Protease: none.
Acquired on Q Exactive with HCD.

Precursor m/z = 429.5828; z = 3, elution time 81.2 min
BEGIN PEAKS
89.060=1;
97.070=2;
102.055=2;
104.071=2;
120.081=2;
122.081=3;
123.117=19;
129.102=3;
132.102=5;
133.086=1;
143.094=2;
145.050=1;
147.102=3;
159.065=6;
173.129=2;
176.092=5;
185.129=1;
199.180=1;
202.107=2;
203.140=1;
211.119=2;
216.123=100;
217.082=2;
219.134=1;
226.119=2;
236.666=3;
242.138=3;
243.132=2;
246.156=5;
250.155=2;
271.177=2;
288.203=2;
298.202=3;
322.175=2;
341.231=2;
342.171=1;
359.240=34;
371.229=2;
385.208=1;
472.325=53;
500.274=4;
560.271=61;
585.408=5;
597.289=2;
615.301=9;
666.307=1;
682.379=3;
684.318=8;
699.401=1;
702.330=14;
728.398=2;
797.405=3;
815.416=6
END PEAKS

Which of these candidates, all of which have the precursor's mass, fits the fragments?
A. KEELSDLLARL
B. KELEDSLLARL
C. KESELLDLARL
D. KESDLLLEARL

B; KELEDSLLARL. Tally of matched b and y ions: 9 for A, 11 for B, 7 for C and 4 for D.

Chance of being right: 0.99
Identified fragments: 132.10 [y(1)+], 288.20 [y(2)+], 359.24 [y(3)+], 472.33 [y(4)+], 236.67 [y(4)++], 585.41 [y(5)+], 371.23 [b(3)+], 500.27 [b(4)+], 615.30 [b(5)+], 702.33 [b(6)+], 815.42 [b(7)+], 271.18 [y(2)-NH3+], 341.23 [y(3)-H2O+], 597.29 [b(5)-H2O+], 684.32 [b(6)-H2O+], 797.41 [b(7)-H2O+], 102.06 [imm E]